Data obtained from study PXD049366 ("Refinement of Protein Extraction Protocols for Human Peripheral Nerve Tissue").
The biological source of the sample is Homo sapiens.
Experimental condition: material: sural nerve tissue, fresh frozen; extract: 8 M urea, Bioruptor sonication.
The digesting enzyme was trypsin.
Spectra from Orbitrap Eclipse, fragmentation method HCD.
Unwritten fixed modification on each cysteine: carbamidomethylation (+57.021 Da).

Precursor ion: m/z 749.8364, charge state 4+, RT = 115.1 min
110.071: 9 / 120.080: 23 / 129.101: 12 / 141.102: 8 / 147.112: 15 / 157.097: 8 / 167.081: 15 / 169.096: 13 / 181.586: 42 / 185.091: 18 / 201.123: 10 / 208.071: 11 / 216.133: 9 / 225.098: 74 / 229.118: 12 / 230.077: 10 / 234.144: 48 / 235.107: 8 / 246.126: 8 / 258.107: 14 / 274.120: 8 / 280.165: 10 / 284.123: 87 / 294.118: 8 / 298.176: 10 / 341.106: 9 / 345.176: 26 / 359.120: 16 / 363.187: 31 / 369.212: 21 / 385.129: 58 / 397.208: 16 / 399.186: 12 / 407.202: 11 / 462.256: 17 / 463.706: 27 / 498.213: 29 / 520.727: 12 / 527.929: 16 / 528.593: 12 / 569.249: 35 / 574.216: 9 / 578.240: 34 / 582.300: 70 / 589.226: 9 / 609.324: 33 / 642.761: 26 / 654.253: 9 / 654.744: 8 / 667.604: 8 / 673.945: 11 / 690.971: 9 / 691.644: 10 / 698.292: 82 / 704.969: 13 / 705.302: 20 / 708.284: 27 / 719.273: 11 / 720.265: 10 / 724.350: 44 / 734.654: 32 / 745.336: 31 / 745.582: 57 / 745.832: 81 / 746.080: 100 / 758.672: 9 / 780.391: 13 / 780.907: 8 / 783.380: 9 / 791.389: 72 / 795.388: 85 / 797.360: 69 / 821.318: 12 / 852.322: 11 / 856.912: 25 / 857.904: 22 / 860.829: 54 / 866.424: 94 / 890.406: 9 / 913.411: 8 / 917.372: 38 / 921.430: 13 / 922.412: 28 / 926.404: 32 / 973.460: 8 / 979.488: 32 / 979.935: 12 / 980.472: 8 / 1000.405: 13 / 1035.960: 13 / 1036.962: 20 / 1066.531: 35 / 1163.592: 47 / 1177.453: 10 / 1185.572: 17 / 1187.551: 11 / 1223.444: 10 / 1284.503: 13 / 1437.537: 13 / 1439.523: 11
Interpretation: SHCIAEVENDEMPADLPSLAADFVESK with a sodium ion in place of a proton (+21.982 Da); the site is not settled (90%)
Protein's organism: Homo sapiens
Observed mass: 2995.316 Da
Labelled peaks:
mz,ion
147.112,y1
234.144,y2
363.187,y3
462.256,y4
609.324,y5
724.350,y6
795.388,y7
866.424,y8
1066.531,y10
1163.592,y11
582.300,y11++
791.389,y15++
856.912,y16++
921.430,y17++
1035.960,y19++
225.098,b2
385.129,b3
498.213,b4
569.249,b5
698.292,b6
797.360,b7
399.186,b7++
926.404,b8
463.706,b8++
520.727,b9++
578.240,b10++
1284.503,b11
642.761,b11++
708.284,b12++
860.829,b15++
917.372,b16++
129.101,y1-H2O
216.133,y2-H2O
345.176,y3-H2O
852.322,b15-NH3++
1000.405,b18-H2O++
745.336,p-H2O++++
745.582,p-NH3++++
141.102,int(PA-CO)
157.097,int(PS-CO)
167.081,int(PS-H2O)
169.096,int(PA)
185.091,int(PS)
201.123,int(SL)
229.118,int(EV)
230.077,int(ND)
246.126,int(CI-CO)
258.107,int(AAD)
274.120,int(CI)
280.165,int(LPS-H2O)
298.176,int(LPS)
341.106,int(END-H2O)
359.120,int(END)
369.212,int(PSLA)
110.071,H immonium
120.080,F immonium
745.832,p-NH3++++ iso1
746.080,p-NH3++++ iso2